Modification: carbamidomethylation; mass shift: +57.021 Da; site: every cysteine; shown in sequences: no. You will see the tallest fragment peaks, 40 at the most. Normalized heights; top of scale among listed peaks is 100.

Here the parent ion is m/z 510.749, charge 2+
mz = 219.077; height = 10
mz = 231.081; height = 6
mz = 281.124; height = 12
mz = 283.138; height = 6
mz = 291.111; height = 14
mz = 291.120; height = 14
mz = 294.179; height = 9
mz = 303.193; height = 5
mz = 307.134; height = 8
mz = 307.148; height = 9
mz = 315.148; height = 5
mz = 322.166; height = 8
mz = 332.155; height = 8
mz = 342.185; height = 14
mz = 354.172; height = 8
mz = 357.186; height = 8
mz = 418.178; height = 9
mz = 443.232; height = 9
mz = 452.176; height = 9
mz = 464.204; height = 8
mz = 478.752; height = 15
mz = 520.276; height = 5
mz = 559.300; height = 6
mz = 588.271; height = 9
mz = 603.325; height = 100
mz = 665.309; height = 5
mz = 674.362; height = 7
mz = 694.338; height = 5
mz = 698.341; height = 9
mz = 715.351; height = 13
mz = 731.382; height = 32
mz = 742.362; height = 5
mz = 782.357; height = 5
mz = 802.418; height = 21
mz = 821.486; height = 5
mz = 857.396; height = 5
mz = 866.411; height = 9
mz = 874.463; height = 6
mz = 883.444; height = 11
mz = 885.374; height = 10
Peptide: M[+15.9949]AAQPFSPR
Estimated confidence: fairly confident
PTMs: oxidation on M1 | Bonds covered: 3 of 8 | Protein match: Uncharacterized plasma membrane protein YNL194C (YNL194C, P40169) | Protein positions: 79-87 | Organism: Saccharomyces cerevisiae
Ions assigned: 219.077 = b2 | 357.186 = y6-H2O++ | 418.178 = b4 | 478.752 = p-CH4SO++ | 603.325 = y5 | 731.382 = y6 | 802.418 = y7

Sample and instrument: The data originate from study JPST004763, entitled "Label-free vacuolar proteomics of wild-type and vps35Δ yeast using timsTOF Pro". Organism of origin: Saccharomyces cerevisiae. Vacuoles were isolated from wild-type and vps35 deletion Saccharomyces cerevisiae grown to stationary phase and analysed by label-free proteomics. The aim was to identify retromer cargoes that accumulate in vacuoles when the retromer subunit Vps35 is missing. Sample details: strain: BY4741; material: isolated vacuoles; genotype: wild type; time: stationary phase. Digestion: trypsin. The measurements were made on timsTOF Pro.